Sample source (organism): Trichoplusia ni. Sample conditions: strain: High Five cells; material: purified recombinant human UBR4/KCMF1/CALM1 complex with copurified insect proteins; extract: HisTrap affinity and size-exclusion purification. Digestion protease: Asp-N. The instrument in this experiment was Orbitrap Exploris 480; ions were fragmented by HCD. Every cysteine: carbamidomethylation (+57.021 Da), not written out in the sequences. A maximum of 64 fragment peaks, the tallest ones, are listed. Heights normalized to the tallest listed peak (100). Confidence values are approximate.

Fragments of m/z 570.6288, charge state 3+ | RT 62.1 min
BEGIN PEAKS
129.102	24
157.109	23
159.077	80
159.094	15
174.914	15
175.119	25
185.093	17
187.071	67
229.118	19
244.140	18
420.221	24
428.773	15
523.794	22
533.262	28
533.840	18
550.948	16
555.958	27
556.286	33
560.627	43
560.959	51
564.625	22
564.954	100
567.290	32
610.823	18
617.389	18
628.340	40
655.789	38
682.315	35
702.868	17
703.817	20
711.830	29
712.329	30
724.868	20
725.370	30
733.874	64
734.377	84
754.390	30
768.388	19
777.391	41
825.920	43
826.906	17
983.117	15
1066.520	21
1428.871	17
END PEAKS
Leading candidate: RSPSLSPFRDFGTSR
Confidence in the match: 0.99
Mods: none
Chemical formula: C74H116N24O23
Theoretical neutral mass: 1708.8645 Da
Mass error: +0.0 ppm
Share of listed intensity explained: 44%
Protein: AT-rich interactive domain-containing protein 4A isoform X2 (LOC113504862, A0A7E5WQX1)
Protein's organism: Trichoplusia ni
Neutral mass: 1708.865 Da
Peak assignments:
157.11: y1-H2O
175.12: y1
244.14: b2
420.22: y4
533.26: y9-NH3^2
564.63: precursor-H2O^3
564.95: precursor-NH3^3
567.29: y5
628.34: b6
682.32: y6
724.87: b13^2
725.37: b13^2 isotope
733.87: y13^2
734.38: y13^2 isotope
768.39: b14^2
777.39: y14^2